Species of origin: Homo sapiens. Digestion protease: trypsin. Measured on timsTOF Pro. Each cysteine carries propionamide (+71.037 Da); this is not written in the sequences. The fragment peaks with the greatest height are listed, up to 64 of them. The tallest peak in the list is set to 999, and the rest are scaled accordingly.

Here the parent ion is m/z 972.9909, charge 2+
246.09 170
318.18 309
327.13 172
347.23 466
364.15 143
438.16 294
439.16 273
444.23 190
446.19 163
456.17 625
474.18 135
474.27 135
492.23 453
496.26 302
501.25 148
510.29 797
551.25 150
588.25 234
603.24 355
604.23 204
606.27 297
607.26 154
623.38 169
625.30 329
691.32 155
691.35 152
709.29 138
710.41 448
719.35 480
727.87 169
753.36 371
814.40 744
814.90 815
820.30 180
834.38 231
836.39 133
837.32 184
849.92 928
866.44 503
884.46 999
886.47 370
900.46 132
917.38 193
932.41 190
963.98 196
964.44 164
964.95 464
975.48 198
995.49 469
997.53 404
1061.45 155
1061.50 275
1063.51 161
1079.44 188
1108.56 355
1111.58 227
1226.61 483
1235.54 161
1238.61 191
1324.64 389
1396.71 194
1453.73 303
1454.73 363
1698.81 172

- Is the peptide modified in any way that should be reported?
  Negative.

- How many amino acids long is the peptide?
  Number of residues: 17.

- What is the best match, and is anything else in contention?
  FVACGGLDNICSIYSLK
Est. probability: 99%

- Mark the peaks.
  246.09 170 AC internal
318.18 309 b3
327.13 172 n/a
347.23 466 y3
364.15 143 n/a
438.16 294 n/a
439.16 273 n/a
444.23 190 n/a
446.19 163 n/a
456.17 625 n/a
474.18 135 n/a
474.27 135 n/a
492.23 453 b4
496.26 302 n/a
501.25 148 n/a
510.29 797 y4
551.25 150 n/a
588.25 234 b6-H2O
603.24 355 n/a
604.23 204 n/a
606.27 297 b6
607.26 154 n/a
623.38 169 y5
625.30 329 n/a
691.32 155 n/a
691.35 152 n/a
709.29 138 n/a
710.41 448 y6
719.35 480 b7
727.87 169 n/a
753.36 371 n/a
814.40 744 y14(2+)
814.90 815 y14(2+) M+1
820.30 180 n/a
834.38 231 b8
836.39 133 n/a
837.32 184 n/a
849.92 928 y15(2+)
866.44 503 y7-H2O
884.46 999 y7
886.47 370 n/a
900.46 132 n/a
917.38 193 n/a
932.41 190 n/a
963.98 196 precursor-H2O(2+)
964.44 164 n/a
964.95 464 n/a
975.48 198 n/a
995.49 469 n/a
997.53 404 y8
1061.45 155 n/a
1061.50 275 b10
1063.51 161 n/a
1079.44 188 n/a
1108.56 355 n/a
1111.58 227 y9
1226.61 483 y10
1235.54 161 b11
1238.61 191 n/a
1324.64 389 n/a
1396.71 194 y12
1453.73 303 y13
1454.73 363 y13 M+1
1698.81 172 y15

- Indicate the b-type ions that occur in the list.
  b3, b4, b6, b7, b8, b10 and b11.

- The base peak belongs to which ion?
  The ion y7 accounts for m/z 884.46: the last 7 residues (CSIYSLK), charge 1+.

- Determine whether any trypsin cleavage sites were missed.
  Missed sites: 0.

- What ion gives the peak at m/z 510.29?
  The peak at m/z 510.29 is assigned to y4, which represents the last 4 residues (YSLK), charge 1+.